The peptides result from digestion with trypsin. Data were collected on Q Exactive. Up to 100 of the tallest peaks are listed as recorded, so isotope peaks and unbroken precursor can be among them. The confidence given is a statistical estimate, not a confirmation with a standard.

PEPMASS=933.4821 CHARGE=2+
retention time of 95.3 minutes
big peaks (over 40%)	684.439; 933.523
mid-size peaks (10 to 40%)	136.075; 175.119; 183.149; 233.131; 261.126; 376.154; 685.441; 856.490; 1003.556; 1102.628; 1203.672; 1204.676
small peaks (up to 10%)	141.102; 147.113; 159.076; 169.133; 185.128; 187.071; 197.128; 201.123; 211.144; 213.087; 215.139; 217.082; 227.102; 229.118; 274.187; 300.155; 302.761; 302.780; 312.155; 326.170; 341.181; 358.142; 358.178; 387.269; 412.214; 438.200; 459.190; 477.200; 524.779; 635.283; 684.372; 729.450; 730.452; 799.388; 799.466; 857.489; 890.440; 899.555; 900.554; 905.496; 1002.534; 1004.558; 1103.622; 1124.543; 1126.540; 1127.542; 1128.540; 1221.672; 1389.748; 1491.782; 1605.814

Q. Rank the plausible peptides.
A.
#1 M[+15.9949]LDTWTVFGDPSLLVR (prob. 0.99)

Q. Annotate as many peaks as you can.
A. y1 at 175.119 | b2-CH4SO at 197.128 | internal TV at 201.123 | internal DP at 213.087 | internal DT at 217.082 | internal LD at 229.118 | a2 at 233.131 | b2 at 261.126 | y2 at 274.187 | b3-CH4SO at 312.155 | b3-H2O at 358.142 | b3 at 376.154 | y3 at 387.269 | b4-H2O at 459.190 | b4 at 477.200 | y6 at 684.439 | y6 isotope at 685.441 | y7 at 799.466 | y8 at 856.490 | y8 isotope at 857.489 | y9 at 1003.556 | y9 isotope at 1004.558 | y10 at 1102.628 | y10 isotope at 1103.622 | y11 at 1203.672 | y11 isotope at 1204.676 | y12 at 1389.748 | y14 at 1605.814

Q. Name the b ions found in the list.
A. b2, b3 and b4.

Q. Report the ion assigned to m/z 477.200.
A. Ion b4 is the peak at m/z 477.200: the first 4 residues (MLDT), charge 1+.

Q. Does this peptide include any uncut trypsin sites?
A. Count: 0.